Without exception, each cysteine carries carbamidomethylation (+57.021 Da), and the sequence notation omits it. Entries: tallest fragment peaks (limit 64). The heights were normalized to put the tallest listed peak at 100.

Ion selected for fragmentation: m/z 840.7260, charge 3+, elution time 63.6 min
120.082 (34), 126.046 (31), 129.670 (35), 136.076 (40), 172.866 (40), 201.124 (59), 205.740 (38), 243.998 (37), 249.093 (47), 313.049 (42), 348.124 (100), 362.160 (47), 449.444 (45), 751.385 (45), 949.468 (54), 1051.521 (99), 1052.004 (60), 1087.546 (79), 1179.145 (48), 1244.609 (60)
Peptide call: M[+15.9949]EAAGFTISGASHPICPVM[+15.9949]LGDAR
Confidence: about even
Measured neutral mass: 2519.156 Da
Explained peaks: [(348.124, "b3"), (1051.521, "y20++"), (1244.609, "y11"), (1052.004, "b20++"), (201.124, "int(IS)"), (949.468, "y18++"), (249.093, "a2"), (120.082, "Imm-F")]

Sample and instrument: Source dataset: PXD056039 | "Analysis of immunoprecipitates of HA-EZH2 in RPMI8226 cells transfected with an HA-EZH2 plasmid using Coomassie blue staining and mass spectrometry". The sample under study is from Homo sapiens. Sample details: strain: RPMI8226; material: myeloma cell line immunoprecipitate; genotype: transfected with HA-EZH2 plasmid; treatment: anti-HA immunoprecipitation (bait HA-EZH2); extract: anti-HA immunoprecipitate, SDS-PAGE gel band, trypsin digest. Enzyme: trypsin. The instrument was LTQ Orbitrap, and the fragmentation method was HCD.